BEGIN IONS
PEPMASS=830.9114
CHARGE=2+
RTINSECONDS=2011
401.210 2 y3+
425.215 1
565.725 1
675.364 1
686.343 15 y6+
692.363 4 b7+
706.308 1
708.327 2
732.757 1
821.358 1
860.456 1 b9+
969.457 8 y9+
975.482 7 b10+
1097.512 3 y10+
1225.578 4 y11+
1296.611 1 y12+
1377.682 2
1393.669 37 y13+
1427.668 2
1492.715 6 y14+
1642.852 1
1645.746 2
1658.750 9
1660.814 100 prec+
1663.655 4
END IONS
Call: PAVPAQQPADPSTPER
Probability correct: 99%
Alternative assignments: nothing close
Monoisotopic mass: 1659.8216 Da; Precursor mass error: -8.1 ppm; Matched intensity: 87%; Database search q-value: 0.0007; Residues the ladder does not order: P1-A2, P8-A9, P11-T13, P14-R16

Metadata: The sample was sourced from Homo sapiens. Sample conditions: material: esophageal biopsy. The digestion used trypsin. Spectra from timsTOF Pro 2.